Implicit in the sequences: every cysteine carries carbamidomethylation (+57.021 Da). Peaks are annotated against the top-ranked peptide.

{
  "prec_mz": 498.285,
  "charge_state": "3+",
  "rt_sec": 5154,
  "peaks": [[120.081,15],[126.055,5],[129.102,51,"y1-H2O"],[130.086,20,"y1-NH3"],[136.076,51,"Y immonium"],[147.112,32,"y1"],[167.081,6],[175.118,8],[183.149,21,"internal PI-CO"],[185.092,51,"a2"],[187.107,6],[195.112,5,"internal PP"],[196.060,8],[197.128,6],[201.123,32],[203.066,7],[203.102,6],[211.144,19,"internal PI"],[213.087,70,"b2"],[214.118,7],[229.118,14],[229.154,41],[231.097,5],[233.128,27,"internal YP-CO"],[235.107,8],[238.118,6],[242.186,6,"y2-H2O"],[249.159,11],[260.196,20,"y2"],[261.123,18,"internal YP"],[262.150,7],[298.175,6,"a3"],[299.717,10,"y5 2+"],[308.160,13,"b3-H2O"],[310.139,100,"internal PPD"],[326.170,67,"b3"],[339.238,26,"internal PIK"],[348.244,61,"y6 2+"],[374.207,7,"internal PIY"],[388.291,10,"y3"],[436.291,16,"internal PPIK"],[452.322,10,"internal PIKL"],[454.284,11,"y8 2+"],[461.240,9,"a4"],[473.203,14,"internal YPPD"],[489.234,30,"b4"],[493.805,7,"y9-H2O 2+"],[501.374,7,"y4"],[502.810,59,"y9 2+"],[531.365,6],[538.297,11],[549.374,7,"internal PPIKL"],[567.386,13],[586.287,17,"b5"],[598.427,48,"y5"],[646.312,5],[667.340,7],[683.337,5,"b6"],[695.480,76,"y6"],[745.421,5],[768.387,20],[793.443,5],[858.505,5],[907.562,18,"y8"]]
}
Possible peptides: {"DPIYPPDPPIKLK": "firm, 99%"}
Modifications: none | Theoretical neutral mass: 1491.8337 Da | Protein: Titin (TTN, Q8WZ42) | Residues: 16934-16946 | Taxon: Homo sapiens | Precursor neutral mass: 1491.833 Da

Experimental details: Sample source (organism): Homo sapiens. Sample conditions: method: strong cation exchange fractionation; extract: strong cation exchange peptide fraction; fraction: SCX fraction 3. Protease: trypsin. Fragmentation | HCD.